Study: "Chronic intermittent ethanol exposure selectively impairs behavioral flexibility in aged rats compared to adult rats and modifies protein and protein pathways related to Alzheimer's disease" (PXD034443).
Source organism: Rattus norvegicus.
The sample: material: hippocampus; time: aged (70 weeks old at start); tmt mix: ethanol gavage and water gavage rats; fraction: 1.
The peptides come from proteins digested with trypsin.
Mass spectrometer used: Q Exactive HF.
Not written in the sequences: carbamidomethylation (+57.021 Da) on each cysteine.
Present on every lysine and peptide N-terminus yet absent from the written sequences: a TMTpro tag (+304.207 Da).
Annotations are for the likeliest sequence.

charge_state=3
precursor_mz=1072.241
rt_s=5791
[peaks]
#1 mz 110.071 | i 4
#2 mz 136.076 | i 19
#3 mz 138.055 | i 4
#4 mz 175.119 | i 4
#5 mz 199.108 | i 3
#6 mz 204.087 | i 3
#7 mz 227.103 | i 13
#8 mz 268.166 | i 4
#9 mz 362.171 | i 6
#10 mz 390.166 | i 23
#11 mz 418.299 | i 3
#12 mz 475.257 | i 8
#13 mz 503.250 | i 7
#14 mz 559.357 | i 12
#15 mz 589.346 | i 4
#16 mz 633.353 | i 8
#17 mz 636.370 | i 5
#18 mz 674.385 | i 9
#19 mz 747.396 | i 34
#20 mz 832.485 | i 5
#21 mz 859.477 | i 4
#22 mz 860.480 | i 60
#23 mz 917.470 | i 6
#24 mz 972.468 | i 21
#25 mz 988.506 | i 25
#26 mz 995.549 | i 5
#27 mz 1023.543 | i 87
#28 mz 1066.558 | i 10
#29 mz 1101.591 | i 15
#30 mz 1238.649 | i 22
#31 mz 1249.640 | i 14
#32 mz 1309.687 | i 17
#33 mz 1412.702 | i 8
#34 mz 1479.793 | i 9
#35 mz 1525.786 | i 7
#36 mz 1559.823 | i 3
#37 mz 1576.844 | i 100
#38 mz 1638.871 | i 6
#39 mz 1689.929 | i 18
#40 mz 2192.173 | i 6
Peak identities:
y15	1576.844
b6	1023.543
b5	860.480
b4	747.396
y9	988.506
int(YPE)	390.166
y11	1238.649
imm(Y)	136.076
y16	1689.929
y12	1309.687
y10	1101.591
b8	1249.640
int(PE)	227.103
y5	559.357
precursor-NH3(3+)	1066.558
y14	1479.793
y6	674.385
b9	1412.702
b3	633.353
b10	1525.786
int(IYPE)	503.250
y8	917.470
y20	2192.173
b11	1638.871
a6	995.549
a5	832.485
y1	175.119
int(PGIAHL)	589.346
imm(H)	110.071
int(LPG)	268.166
y15-NH3	1559.823
int(PE-CO)	199.108
Proposed peptide: NDVNIYPEYILPGIAHLAQDDATIVR
Chance of being right: 0.99
Alternative assignments: none
Modifications: only the fixed ones
Monoisotopic mass: 3213.6995 Da
Explained intensity: 91%
Bonds covered: 17 of 25
Protein match: Phosphoinositide 3-kinase regulatory subunit 4 (Pik3r4, P0C0R5)
Neutral mass: 3213.701 Da